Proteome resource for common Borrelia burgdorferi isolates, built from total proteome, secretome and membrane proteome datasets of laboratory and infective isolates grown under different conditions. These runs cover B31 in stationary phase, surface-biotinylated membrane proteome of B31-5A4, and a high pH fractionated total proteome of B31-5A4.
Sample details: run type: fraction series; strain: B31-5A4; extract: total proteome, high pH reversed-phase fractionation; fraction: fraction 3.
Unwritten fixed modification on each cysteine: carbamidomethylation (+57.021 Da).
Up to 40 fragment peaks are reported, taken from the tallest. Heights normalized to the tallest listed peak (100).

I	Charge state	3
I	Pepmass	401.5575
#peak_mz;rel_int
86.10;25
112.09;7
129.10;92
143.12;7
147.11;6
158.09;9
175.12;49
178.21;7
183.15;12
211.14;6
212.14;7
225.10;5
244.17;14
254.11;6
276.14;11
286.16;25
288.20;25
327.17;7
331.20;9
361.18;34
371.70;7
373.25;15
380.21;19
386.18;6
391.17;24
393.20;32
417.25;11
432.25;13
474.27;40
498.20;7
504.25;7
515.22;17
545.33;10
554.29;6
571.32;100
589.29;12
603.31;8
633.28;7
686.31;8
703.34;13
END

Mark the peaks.
L/I immonium = 86.10 | R-NH3 immonium = 112.09 | y_1-NH3 = 158.09 | y_1 = 175.12 | int(PL-CO) = 183.15 | int(PL) = 211.14 | b_2-CH4SO = 212.14 | b_2 = 276.14 | y_5²⁺ = 286.16 | b_3-CH4SO = 327.17 | y_3 = 361.18 | b_3 = 391.17 | y_4 = 474.27 | b_4 = 504.25 | y_5-NH3 = 554.29 | y_5 = 571.32

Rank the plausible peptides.
M[Oxidation]KN[Deamidated]IKPLADR
Match confidence: 0.99
Competing matches: n/a

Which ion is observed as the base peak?
m/z 571.32 is labelled y_5, which refers to the last 5 residues (PLADR), charge 1+.

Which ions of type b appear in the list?
b2, b3 and b4.